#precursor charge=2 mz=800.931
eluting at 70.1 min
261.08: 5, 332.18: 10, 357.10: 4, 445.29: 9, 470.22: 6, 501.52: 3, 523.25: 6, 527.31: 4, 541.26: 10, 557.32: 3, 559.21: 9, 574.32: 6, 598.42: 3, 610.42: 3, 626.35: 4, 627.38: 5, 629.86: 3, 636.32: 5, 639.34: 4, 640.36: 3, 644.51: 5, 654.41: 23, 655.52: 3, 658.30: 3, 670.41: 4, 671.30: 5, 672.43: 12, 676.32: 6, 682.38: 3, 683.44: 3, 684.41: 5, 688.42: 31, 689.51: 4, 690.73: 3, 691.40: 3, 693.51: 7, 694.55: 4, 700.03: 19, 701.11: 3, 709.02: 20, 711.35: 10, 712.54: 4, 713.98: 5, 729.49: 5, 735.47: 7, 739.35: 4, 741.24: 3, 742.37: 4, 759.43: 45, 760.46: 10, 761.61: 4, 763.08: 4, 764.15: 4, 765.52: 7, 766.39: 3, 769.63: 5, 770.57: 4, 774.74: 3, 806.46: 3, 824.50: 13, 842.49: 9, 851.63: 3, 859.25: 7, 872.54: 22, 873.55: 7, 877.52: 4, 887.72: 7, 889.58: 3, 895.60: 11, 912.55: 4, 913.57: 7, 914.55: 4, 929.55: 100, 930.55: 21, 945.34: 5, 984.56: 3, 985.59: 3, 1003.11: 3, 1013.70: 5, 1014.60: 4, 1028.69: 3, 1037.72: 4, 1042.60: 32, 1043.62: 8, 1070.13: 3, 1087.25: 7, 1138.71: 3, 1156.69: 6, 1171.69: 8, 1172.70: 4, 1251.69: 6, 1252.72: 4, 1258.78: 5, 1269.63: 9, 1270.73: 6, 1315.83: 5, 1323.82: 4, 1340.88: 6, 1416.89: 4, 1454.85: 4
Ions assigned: 332.18: y(3), 445.29: y(4), 574.32: y(5), 688.42: y(6), 759.43: y(7), 872.54: y(8), 929.55: y(9), 1042.60: y(10), 1171.69: y(11), 1258.78: y(12), 709.02: y(14) 2+, 559.21: b(6), 672.43: b(7), 729.49: b(8), 842.49: b(9), 913.57: b(10), 1156.69: b(12), 1269.63: b(13), 1340.88: b(14), 1454.85: b(15), 557.32: y(5)-NH3, 670.41: y(6)-H2O, 742.37: y(7)-NH3, 912.55: y(9)-NH3, 700.03: y(14)-H2O 2+, 541.26: b(6)-H2O, 654.41: b(7)-H2O, 711.35: b(8)-H2O, 824.50: b(9)-H2O, 895.60: b(10)-H2O, 1251.69: b(13)-H2O, 655.52: b(7)-H2O isotope, 689.51: y(6) isotope, 712.54: b(8)-H2O isotope, 760.46: y(7) isotope, 873.55: y(8) isotope, 914.55: b(10) isotope, 930.55: y(9) isotope, 1043.62: y(10) isotope, 1172.70: y(11) isotope, 1270.73: b(13) isotope
Peptide: IATGSELGLANEIANK, 0.99
Modified residues: none; Molecular formula: C68H117N19O25; Calculated monoisotopic mass: 1599.8468 Da; Cleavages seen: 13 of 15; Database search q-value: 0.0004; Neutral mass: 1599.847 Da; Termini: one end was not made by the enzyme; Order taken from the database: I1-A2, T3-G4

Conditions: The study covers Mesomycoplasma hyopneumoniae 232 and Mycoplasma feriruminatoris. Conditions of this sample: strain: 232; material: cells; medium: Hayflick medium without glucose with 0.5% sodium pyruvate; time: 48 h growth. Enzymatic digestion was performed using trypsin. MS/MS on LTQ Orbitrap Velos, fragmentation by CID. Fragment m/z values are accurate only to about 0.5.